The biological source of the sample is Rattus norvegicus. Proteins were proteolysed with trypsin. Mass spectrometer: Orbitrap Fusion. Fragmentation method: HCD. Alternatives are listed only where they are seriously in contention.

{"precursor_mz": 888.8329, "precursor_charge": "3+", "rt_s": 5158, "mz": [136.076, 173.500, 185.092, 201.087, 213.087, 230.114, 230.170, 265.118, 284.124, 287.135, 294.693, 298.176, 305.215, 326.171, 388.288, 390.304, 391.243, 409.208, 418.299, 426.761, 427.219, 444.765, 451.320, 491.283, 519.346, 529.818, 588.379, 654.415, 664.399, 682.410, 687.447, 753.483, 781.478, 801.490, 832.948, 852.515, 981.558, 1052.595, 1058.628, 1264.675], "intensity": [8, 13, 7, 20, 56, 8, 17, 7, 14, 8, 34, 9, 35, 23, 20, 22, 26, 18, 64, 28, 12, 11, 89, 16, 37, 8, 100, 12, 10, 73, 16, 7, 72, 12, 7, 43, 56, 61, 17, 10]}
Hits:
* [TMTpro]-LTYVAEAPDLTQGLSNVHK[TMTpro], probability 99%
Modifications: a TMTpro tag on the N-terminus and a TMTpro tag on K19
Chemical formula: C107[13C]14H196N26[15N]4O36
Theoretical neutral mass: 2663.4780 Da
Precursor error: -0.4 ppm
Matched intensity: 86%
Backbone bonds with an ion: 14 of 18
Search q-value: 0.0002
Stretches of unproven order: P8-D9, L10-Q12, G13-L14
Marked peaks: imm(Y) 136.076, int. PD-CO 185.092, int. AE 201.087, int. PD 213.087, int. TQ 230.114, int. TY 265.118, int. APD 284.124, int. TQG 287.135, y2^2+ 294.693, cleaved tag 305.215, int. PDL 326.171, a1 390.304, b1 418.299, int. PDLT 427.219, y5^2+ 444.765, y1 451.320, b2 519.346, y7^2+ 529.818, y2 588.379, a3 654.415, b3-H2O 664.399, b3 682.410, y3 687.447, a4 753.483, b4 781.478, y4 801.490, b5 852.515, b6 981.558, b7 1052.595, y7 1058.628, b9 1264.675